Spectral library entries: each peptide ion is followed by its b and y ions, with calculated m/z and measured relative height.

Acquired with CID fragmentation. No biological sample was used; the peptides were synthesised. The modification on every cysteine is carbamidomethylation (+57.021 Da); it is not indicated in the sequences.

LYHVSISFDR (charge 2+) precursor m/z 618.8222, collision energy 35
<pre>
m/z=175.119; relInt=2; label=y1
m/z=277.155; relInt=3; label=b2
m/z=290.146; relInt=1; label=y2
m/z=319.169; relInt=2; label=y5^2
m/z=357.203; relInt=1; label=b6^2
m/z=400.719; relInt=2; label=b7^2
m/z=412.219; relInt=1; label=y7^2
m/z=414.214; relInt=39; label=b3
m/z=437.214; relInt=7; label=y3
m/z=474.253; relInt=1; label=b8^2
m/z=480.749; relInt=100; label=y8^2
m/z=513.282; relInt=28; label=b4
m/z=524.246; relInt=17; label=y4
m/z=531.766; relInt=2; label=b9^2
m/z=562.280; relInt=19; label=y9^2
m/z=600.314; relInt=37; label=b5
m/z=637.330; relInt=14; label=y5
m/z=713.398; relInt=7; label=b6
m/z=724.362; relInt=66; label=y6
m/z=800.430; relInt=5; label=b7
m/z=823.431; relInt=41; label=y7
m/z=960.490; relInt=9; label=y8
m/z=1062.526; relInt=6; label=b9
m/z=1123.553; relInt=1; label=y9
</pre>

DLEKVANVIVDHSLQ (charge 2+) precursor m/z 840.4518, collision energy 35
<pre>
m/z=229.118; relInt=1; label=b2
m/z=260.160; relInt=2; label=y2
m/z=347.193; relInt=2; label=y3
m/z=358.161; relInt=10; label=b3
m/z=385.706; relInt=1; label=b7^2
m/z=435.240; relInt=7; label=b8^2
m/z=455.753; relInt=1; label=y8^2
m/z=484.251; relInt=24; label=y4
m/z=486.256; relInt=12; label=b4
m/z=491.782; relInt=1; label=b9^2
m/z=512.775; relInt=6; label=y9^2
m/z=541.316; relInt=2; label=b10^2
m/z=585.324; relInt=43; label=b5
m/z=597.828; relInt=2; label=y11^2
m/z=599.278; relInt=43; label=y5
m/z=656.361; relInt=25; label=b6
m/z=661.875; relInt=19; label=y12^2
m/z=667.359; relInt=15; label=b12^2
m/z=698.347; relInt=53; label=y6
m/z=710.875; relInt=46; label=b13^2
m/z=726.396; relInt=12; label=y13^2
m/z=767.417; relInt=43; label=b14^2
m/z=770.404; relInt=10; label=b7
m/z=782.938; relInt=35; label=y14^2
m/z=811.431; relInt=68; label=y7
m/z=869.473; relInt=37; label=b8
m/z=910.499; relInt=23; label=y8
m/z=982.557; relInt=33; label=b9
m/z=1024.542; relInt=46; label=y9
m/z=1081.625; relInt=39; label=b10
m/z=1095.579; relInt=100; label=y10
m/z=1194.648; relInt=52; label=y11
m/z=1196.652; relInt=39; label=b11
m/z=1322.743; relInt=6; label=y12
m/z=1333.711; relInt=14; label=b12
m/z=1420.743; relInt=6; label=b13
m/z=1451.785; relInt=1; label=y13
m/z=1533.827; relInt=7; label=b14
m/z=1564.869; relInt=1; label=y14
</pre>

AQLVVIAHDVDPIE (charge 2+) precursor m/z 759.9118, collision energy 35
<pre>
m/z=261.145; relInt=2; label=y2
m/z=313.187; relInt=3; label=b3
m/z=358.197; relInt=39; label=y3
m/z=412.255; relInt=3; label=b4
m/z=448.211; relInt=1; label=y8^2
m/z=473.224; relInt=23; label=y4
m/z=474.269; relInt=5; label=b9^2
m/z=511.324; relInt=3; label=b5
m/z=523.803; relInt=1; label=b10^2
m/z=554.288; relInt=1; label=y10^2
m/z=572.293; relInt=4; label=y5
m/z=581.317; relInt=4; label=b11^2
m/z=603.822; relInt=1; label=y11^2
m/z=624.408; relInt=3; label=b6
m/z=629.843; relInt=48; label=b12^2
m/z=660.364; relInt=1; label=y12^2
m/z=686.385; relInt=50; label=b13^2
m/z=695.445; relInt=3; label=b7
m/z=724.393; relInt=1; label=y13^2
m/z=824.378; relInt=5; label=y7
m/z=832.504; relInt=3; label=b8
m/z=895.416; relInt=9; label=y8
m/z=947.531; relInt=2; label=b9
m/z=1008.500; relInt=9; label=y9
m/z=1046.599; relInt=47; label=b10
m/z=1107.568; relInt=10; label=y10
m/z=1161.626; relInt=100; label=b11
m/z=1206.636; relInt=3; label=y11
m/z=1258.679; relInt=3; label=b12
m/z=1319.721; relInt=2; label=y12
m/z=1371.763; relInt=2; label=b13
</pre>

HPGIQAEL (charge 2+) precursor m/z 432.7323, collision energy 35
<pre>
m/z=132.102; relInt=15; label=y1
m/z=203.116; relInt=1; label=b4^2
m/z=235.119; relInt=8; label=b2
m/z=261.145; relInt=8; label=y2
m/z=267.145; relInt=1; label=b5^2
m/z=292.140; relInt=1; label=b3
m/z=302.664; relInt=6; label=b6^2
m/z=332.182; relInt=8; label=y3
m/z=367.185; relInt=72; label=b7^2
m/z=405.224; relInt=9; label=b4
m/z=460.240; relInt=6; label=y4
m/z=533.283; relInt=20; label=b5
m/z=573.324; relInt=1; label=y5
m/z=604.320; relInt=23; label=b6
m/z=630.346; relInt=4; label=y6
m/z=727.398; relInt=1; label=y7
m/z=733.363; relInt=100; label=b7
</pre>

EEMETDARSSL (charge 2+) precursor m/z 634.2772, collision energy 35
<pre>
m/z=219.134; relInt=6; label=y2
m/z=259.092; relInt=11; label=b2
m/z=267.156; relInt=1; label=y5^2
m/z=306.166; relInt=11; label=y3
m/z=324.669; relInt=1; label=y6^2
m/z=375.193; relInt=1; label=y7^2
m/z=390.133; relInt=5; label=b3
m/z=439.714; relInt=4; label=y8^2
m/z=462.267; relInt=40; label=y4
m/z=481.698; relInt=2; label=b8^2
m/z=505.235; relInt=28; label=y9^2
m/z=519.176; relInt=8; label=b4
m/z=525.214; relInt=2; label=b9^2
m/z=533.304; relInt=47; label=y5
m/z=568.730; relInt=16; label=b10^2
m/z=569.756; relInt=7; label=y10^2
m/z=620.223; relInt=4; label=b5
m/z=648.331; relInt=55; label=y6
m/z=735.250; relInt=6; label=b6
m/z=749.379; relInt=100; label=y7
m/z=806.287; relInt=5; label=b7
m/z=878.421; relInt=36; label=y8
m/z=962.388; relInt=12; label=b8
m/z=1009.462; relInt=28; label=y9
m/z=1049.420; relInt=6; label=b9
m/z=1136.452; relInt=2; label=b10
m/z=1138.505; relInt=1; label=y10
</pre>

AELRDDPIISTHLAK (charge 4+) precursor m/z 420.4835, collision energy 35
<pre>
m/z=147.113; relInt=2; label=y1
m/z=156.769; relInt=1; label=y4^3
m/z=166.121; relInt=1; label=y3^2
m/z=201.087; relInt=11; label=b2
m/z=218.150; relInt=1; label=y2
m/z=219.462; relInt=1; label=y6^3
m/z=257.157; relInt=1; label=y7^3
m/z=285.174; relInt=1; label=y5^2
m/z=293.153; relInt=1; label=b5^2
m/z=294.852; relInt=1; label=y8^3
m/z=314.171; relInt=1; label=b3
m/z=327.203; relInt=16; label=y9^3
m/z=328.690; relInt=6; label=y6^2
m/z=331.234; relInt=1; label=y3
m/z=350.667; relInt=13; label=b6^2
m/z=365.545; relInt=1; label=y10^3
m/z=385.232; relInt=35; label=y7^2
m/z=399.193; relInt=6; label=b7^2
m/z=403.887; relInt=8; label=y11^3
m/z=441.774; relInt=16; label=y8^2
m/z=455.735; relInt=10; label=b8^2
m/z=455.921; relInt=10; label=y12^3
m/z=468.293; relInt=1; label=y4
m/z=470.272; relInt=1; label=b4
m/z=487.928; relInt=2; label=b13^3
m/z=490.300; relInt=17; label=y9^2
m/z=493.616; relInt=100; label=y13^3
m/z=512.277; relInt=1; label=b9^2
m/z=536.630; relInt=11; label=y14^3
m/z=547.814; relInt=1; label=y10^2
m/z=569.341; relInt=1; label=y5
m/z=585.299; relInt=1; label=b5
m/z=605.327; relInt=1; label=y11^2
m/z=606.317; relInt=1; label=b11^2
m/z=656.373; relInt=5; label=y6
m/z=674.846; relInt=1; label=b12^2
m/z=683.378; relInt=1; label=y12^2
m/z=700.326; relInt=4; label=b6
m/z=731.388; relInt=1; label=b13^2
m/z=769.457; relInt=4; label=y7
m/z=797.379; relInt=3; label=b7
m/z=804.441; relInt=1; label=y14^2
m/z=910.463; relInt=1; label=b8
</pre>

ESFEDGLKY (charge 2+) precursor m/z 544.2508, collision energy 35
<pre>
m/z=182.081; relInt=53; label=y1
m/z=217.082; relInt=3; label=b2
m/z=310.176; relInt=100; label=y2
m/z=362.679; relInt=1; label=y6^2
m/z=364.150; relInt=1; label=b3
m/z=423.260; relInt=6; label=y3
m/z=436.213; relInt=20; label=y7^2
m/z=453.714; relInt=4; label=b8^2
m/z=479.729; relInt=1; label=y8^2
m/z=480.282; relInt=40; label=y4
m/z=493.193; relInt=2; label=b4
m/z=595.309; relInt=56; label=y5
m/z=608.220; relInt=3; label=b5
m/z=665.241; relInt=1; label=b6
m/z=724.351; relInt=22; label=y6
m/z=778.325; relInt=20; label=b7
m/z=871.420; relInt=16; label=y7
m/z=906.420; relInt=29; label=b8
m/z=958.452; relInt=1; label=y8
</pre>

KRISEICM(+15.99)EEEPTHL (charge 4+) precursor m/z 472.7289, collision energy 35
<pre>
m/z=133.434; relInt=1; label=b3^3
m/z=143.105; relInt=1; label=b2^2
m/z=205.459; relInt=1; label=b5^3
m/z=234.134; relInt=23; label=y4^2
m/z=243.154; relInt=1; label=b6^3
m/z=243.163; relInt=1; label=b4^2
m/z=269.161; relInt=18; label=y2
m/z=285.203; relInt=1; label=b2
m/z=296.497; relInt=1; label=b7^3
m/z=298.656; relInt=1; label=y5^2
m/z=307.685; relInt=1; label=b5^2
m/z=345.509; relInt=3; label=b8^3
m/z=363.177; relInt=2; label=y6^2
m/z=364.227; relInt=7; label=b6^2
m/z=370.208; relInt=7; label=y3
m/z=388.523; relInt=49; label=b9^3
m/z=398.287; relInt=3; label=b3
m/z=427.698; relInt=2; label=y7^2
m/z=431.537; relInt=100; label=b10^3
m/z=444.242; relInt=22; label=b7^2
m/z=467.261; relInt=2; label=y4
m/z=474.551; relInt=1; label=b11^3
m/z=501.216; relInt=1; label=y8^2
m/z=506.902; relInt=1; label=b12^3
m/z=517.760; relInt=34; label=b8^2
m/z=540.585; relInt=1; label=b13^3
m/z=581.231; relInt=1; label=y9^2
m/z=582.281; relInt=82; label=b9^2
m/z=586.271; relInt=4; label=b14^3
m/z=587.271; relInt=2; label=y14^3
m/z=596.304; relInt=42; label=y5
m/z=614.362; relInt=1; label=b5
m/z=637.773; relInt=9; label=y10^2
m/z=646.802; relInt=86; label=b10^2
m/z=702.294; relInt=4; label=y11^2
m/z=711.324; relInt=37; label=b11^2
m/z=725.346; relInt=8; label=y6
m/z=727.446; relInt=1; label=b6
m/z=802.353; relInt=1; label=y13^2
m/z=810.374; relInt=1; label=b13^2
m/z=854.389; relInt=1; label=y7
m/z=878.903; relInt=1; label=b14^2
m/z=887.477; relInt=1; label=b7
m/z=1161.455; relInt=1; label=y9
</pre>